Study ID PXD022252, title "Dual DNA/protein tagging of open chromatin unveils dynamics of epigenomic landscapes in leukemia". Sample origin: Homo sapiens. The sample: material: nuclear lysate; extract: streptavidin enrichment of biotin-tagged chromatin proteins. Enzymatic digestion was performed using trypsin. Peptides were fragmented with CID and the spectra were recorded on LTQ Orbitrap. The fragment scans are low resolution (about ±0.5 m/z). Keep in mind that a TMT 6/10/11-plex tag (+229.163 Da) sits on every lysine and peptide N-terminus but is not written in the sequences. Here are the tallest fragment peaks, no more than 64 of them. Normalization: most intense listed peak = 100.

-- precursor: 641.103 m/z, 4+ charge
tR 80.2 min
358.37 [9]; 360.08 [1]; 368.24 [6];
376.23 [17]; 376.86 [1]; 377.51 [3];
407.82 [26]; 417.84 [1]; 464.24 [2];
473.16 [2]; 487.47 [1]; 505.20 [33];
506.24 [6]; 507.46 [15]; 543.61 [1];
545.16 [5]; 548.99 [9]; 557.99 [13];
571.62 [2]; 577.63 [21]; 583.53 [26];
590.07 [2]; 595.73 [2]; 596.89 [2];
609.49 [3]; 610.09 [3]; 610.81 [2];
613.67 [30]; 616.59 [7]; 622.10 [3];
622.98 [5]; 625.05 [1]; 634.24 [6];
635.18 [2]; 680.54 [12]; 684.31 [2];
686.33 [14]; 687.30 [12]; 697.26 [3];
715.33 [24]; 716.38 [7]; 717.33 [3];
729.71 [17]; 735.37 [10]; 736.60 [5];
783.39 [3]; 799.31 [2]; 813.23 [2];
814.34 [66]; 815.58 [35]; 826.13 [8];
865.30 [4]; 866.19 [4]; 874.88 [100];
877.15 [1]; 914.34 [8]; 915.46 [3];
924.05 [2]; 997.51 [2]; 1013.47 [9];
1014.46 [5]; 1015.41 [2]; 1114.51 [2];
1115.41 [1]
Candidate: GEEVAVPPGLVGYVMVTEEK
Chance of being right: 0.90
Mods: only the fixed ones
Share of listed intensity explained: 50%
Backbone bonds with an ion: 8 of 19
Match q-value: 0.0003
Protein's organism: Homo sapiens
Stretches of unproven order: G1-E3, V4-A5, P8-V16
Peak annotations:
y14^2: 874.88
b6: 814.34
y2: 505.20
b6^2: 407.82
b5: 715.33
y1: 376.23
y4: 735.37
y13^2: 826.13
b5+i: 716.38
y3: 634.24
y2+i: 506.24
y4^2: 368.24
b3: 545.16
b5-H2O: 697.26
y15^2: 924.05
y3+i: 635.18